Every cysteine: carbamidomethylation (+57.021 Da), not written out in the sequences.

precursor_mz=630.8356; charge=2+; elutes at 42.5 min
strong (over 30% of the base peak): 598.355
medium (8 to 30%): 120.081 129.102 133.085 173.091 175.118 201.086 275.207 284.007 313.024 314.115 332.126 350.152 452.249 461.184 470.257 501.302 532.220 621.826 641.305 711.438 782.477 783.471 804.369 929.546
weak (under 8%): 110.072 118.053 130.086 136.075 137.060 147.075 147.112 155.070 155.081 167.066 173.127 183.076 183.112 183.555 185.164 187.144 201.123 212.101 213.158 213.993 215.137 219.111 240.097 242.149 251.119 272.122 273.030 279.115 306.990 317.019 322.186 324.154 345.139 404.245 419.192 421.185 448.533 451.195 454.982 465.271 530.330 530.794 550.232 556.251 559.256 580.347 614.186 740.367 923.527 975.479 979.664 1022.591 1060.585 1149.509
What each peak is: 598.355 (y5), 782.477 (y7), 929.546 (y8), 201.086 (b2), 711.438 (y6), 332.126 (b3), 120.081 (immonium F), 461.184 (b4-H2O), 452.249 (PPEK internal), 532.220 (b5-H2O), 314.115 (b3-H2O), 350.152 (AMF internal), 129.102 (y1-H2O), 173.091 (a2), 501.302 (y4), 275.207 (y2), 621.826 (p-H2O++), 1060.585 (y9), 147.112 (y1), 580.347 (y5-H2O), 530.794 (y9++), 550.232 (b5), 279.115 (MF internal), 465.271 (y8++), 130.086 (y1-NH3), 324.154 (PPE internal), 404.245 (y3), 183.076 (b2-H2O), 251.119 (MF-CO internal), 219.111 (FA internal)
Sequences that fit:
1. EAMFALPPEKK	99%
Modifications: none
Calculated monoisotopic mass: 1259.6584 Da
Error: -1.4 ppm
Protein match: Disheveled-associated activator of morphogenesis 2 (DAAM2, Q86T65)
Protein positions: 67-77

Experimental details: Biological source: Homo sapiens. The enzyme used for digestion was trypsin. The experiment used HCD for fragmentation.